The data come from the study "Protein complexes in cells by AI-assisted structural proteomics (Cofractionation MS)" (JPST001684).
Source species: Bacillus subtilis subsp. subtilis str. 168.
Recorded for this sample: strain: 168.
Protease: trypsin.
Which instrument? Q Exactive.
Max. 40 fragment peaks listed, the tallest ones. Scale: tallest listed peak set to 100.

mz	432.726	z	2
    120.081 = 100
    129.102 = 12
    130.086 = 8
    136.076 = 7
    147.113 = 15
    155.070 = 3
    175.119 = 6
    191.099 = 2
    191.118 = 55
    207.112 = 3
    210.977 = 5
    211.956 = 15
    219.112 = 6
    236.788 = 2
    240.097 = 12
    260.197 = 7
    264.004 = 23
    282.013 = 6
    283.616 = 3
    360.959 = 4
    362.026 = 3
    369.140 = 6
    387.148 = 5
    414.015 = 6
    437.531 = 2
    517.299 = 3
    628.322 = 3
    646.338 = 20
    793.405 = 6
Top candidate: AFEQELK
Chance of being right: 0.99
Alternative assignments: none
Mods: none | Monoisotopic mass: 863.4389 Da | Share of listed intensity explained: 70% | Cleavages seen: 5 of 6 | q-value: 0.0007 | From protein: Dynamin-like protein A (dynA, P54159) | Measured neutral mass: 863.437 Da | Stretches of unproven order: Q4-E5
Peaks accounted for:
mz,ion
120.08,imm F
129.10,y1-H2O+
130.09,y1-NH3+
147.11,y1+
191.12,a2+
219.11,b2+
260.20,y2+
369.14,internal-EQE-H2O
387.15,internal-EQE
517.30,y4+
628.32,y5-H2O+
646.34,y5+
793.41,y6+